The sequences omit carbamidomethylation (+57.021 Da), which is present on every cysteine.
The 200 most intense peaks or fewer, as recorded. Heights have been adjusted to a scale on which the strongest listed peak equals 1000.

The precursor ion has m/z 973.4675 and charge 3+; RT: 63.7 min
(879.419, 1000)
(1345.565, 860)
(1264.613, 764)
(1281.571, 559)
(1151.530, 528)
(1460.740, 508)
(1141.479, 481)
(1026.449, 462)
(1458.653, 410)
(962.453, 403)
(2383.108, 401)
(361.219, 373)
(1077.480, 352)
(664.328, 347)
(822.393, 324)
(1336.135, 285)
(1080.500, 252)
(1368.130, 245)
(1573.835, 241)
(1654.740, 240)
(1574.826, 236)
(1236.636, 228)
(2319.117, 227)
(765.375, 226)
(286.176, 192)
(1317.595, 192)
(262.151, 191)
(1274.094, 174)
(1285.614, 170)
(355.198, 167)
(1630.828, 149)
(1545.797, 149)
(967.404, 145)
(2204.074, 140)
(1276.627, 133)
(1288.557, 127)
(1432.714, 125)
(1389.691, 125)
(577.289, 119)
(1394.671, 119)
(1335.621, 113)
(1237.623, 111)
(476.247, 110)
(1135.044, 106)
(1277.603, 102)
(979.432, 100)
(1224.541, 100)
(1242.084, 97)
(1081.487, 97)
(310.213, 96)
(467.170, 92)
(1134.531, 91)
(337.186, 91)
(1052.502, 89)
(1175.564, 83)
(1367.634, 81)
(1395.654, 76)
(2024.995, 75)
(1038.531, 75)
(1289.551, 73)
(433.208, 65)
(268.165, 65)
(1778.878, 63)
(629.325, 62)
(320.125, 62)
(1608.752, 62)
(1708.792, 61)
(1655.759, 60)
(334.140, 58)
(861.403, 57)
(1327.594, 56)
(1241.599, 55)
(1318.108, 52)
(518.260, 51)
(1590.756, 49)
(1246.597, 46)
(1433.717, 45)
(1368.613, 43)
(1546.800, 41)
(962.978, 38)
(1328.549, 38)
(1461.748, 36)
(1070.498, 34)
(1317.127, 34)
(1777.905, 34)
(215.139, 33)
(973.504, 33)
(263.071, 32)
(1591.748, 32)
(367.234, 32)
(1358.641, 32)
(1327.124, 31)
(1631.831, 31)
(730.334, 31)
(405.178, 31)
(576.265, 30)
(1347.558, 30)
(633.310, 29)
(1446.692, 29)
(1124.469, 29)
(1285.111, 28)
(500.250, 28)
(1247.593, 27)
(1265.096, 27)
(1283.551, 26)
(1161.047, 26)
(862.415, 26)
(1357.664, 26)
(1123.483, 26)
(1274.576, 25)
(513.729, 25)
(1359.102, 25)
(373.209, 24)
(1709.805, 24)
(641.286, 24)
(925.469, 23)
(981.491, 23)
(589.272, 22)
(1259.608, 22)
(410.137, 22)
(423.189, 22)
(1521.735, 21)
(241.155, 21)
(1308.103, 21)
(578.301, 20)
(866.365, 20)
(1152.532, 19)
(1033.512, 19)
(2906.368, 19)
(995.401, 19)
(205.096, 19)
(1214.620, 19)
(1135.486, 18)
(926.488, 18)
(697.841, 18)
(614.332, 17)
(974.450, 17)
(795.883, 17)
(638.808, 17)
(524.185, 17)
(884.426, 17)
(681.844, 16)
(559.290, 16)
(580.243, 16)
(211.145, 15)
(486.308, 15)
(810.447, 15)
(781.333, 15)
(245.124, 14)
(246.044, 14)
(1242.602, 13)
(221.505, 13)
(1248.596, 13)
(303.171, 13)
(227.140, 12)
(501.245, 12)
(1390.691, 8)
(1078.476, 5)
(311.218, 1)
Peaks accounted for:
  205.096 int(GF)
  211.145 int(IP)
  215.139 int(IT)
  245.124 y2-NH3
  262.151 y2
  263.071 int(DM[Oxidation])
  268.165 b3-H2O
  286.176 b3
  310.213 int(IPV)
  311.218 int(IPV) isotope
  320.125 int(GFD)
  355.198 b4-H2O
  361.219 y3
  367.234 int(PVIG)
  373.209 b4
  410.137 int(FDM[Oxidation])
  433.208 int(IGFD)
  476.247 y4
  501.245 int(ENTR)
  513.729 y10++
  518.260 b5-H2O
  559.290 y5-H2O
  576.265 b10++
  577.289 y5
  629.325 int(PVIGFD)
  664.328 y6
  765.375 y7
  822.393 y8
  861.403 y9-H2O
  879.419 y9
  884.426 y17++
  962.453 y10-CH4SO
  1026.449 y10
  1077.480 y11-CH4SO
  1078.476 y11-CH4SO isotope
  1123.483 y11-H2O
  1124.469 y11-NH3
  1134.531 y21++
  1141.479 y11
  1151.530 b10
  1152.532 b10 isotope
  1224.541 y12-CH4SO
  1246.597 b11-H2O
  1247.593 b11-H2O isotope
  1248.596 b11-H2O 2nd isotope
  1264.613 b11
  1265.096 y23-NH3++
  1281.571 y13-CH4SO
  1285.111 y24-CH4SO++
  1288.557 y12
  1289.551 y12 isotope
  1308.103 y24-H2O++
  1317.127 y24++
  1328.549 y13-NH3
  1345.565 y13
  1358.641 y25-H2O++
  1359.102 y25-NH3++
  1367.634 y25++
  1368.130 y25++ isotope
  1458.653 y14
  1460.740 b13
  1461.748 b13 isotope
  1573.835 b14
  1574.826 b14 isotope
  1630.828 b15
  1631.831 b15 isotope
  1777.905 b16
  2024.995 y19
  2319.117 y22-CH4SO
  2383.108 y22
Possible identities: {"AITSYDENTRIPVIGFDM[Oxidation]GGTSTDVSR": "secure"}
Formula: C123H196N34O46S; Calculated mass: 2917.3764 Da; Precursor error: +1.5 ppm; Bonds covered: 21 of 26; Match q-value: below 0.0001; Source protein: 5-oxoprolinase (SMACR_03136, A0A8S8ZXX1); Observed mass: 2917.381 Da; Specificity: one end was not made by the enzyme

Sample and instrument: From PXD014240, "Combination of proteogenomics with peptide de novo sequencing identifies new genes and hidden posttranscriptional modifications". This sample is of Sordaria macrospora origin. Sample conditions: strain: R19027 (wild type); genotype: wild type; genome: PRJNA391581; material: mycelium; time: 7 days; medium: BMM liquid medium; method: trypsin digestion, pH 8. The sample was digested using trypsin.